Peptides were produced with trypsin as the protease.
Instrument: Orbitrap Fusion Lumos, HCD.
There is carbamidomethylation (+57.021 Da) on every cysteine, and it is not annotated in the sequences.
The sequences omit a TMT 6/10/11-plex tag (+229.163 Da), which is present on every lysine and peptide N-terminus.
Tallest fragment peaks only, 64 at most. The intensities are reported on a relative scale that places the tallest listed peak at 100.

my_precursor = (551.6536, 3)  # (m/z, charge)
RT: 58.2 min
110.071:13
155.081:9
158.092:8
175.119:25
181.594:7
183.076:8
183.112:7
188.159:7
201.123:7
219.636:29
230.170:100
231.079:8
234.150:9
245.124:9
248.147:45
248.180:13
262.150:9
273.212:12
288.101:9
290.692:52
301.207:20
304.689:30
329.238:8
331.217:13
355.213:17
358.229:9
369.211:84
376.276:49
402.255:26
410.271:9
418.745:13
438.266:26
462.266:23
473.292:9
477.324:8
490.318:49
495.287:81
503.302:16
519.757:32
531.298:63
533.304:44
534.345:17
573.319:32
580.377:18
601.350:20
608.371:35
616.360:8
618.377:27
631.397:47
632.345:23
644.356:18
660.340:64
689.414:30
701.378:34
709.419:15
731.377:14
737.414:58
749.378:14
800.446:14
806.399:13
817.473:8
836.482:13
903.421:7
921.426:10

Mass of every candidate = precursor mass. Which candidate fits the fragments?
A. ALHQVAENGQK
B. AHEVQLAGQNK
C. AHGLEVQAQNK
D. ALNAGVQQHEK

It's C: AHGLEVQAQNK. Match counts for b and y ions: 2 for A, 6 for B, 16 for C and 2 for D.

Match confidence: 99%
Ions assigned:
| m/z | ion |
|---|---|
| 110.071 | imm. H |
| 219.636 | b(2)^2 |
| 230.170 | whole tag |
| 248.147 | b(3)^2 |
| 273.212 | a(1) |
| 301.207 | b(1) |
| 304.689 | b(4)^2 |
| 369.211 | b(5)^2 |
| 376.276 | y(1) |
| 410.271 | a(2) |
| 418.745 | b(6)^2 |
| 438.266 | b(2) |
| 473.292 | y(2)-NH3 |
| 490.318 | y(2) |
| 495.287 | b(3) |
| 573.319 | b(9)-H2O^2 |
| 580.377 | a(4) |
| 601.350 | y(3)-NH3 |
| 608.371 | b(4) |
| 618.377 | y(3) |
| 689.414 | y(4) |
| 709.419 | a(5) |
| 737.414 | b(5) |
| 800.446 | y(5)-NH3 |
| 817.473 | y(5) |
| 836.482 | b(6) |
Apparently also in the isolation window: GASQAGM(+15.99)TAPGTK, 3+, precursor 550.97. Ions: b(2) 358.229, y(2) 477.324, y(3) 534.345, y(4) 631.397, b(5) 644.356, b(6) 701.378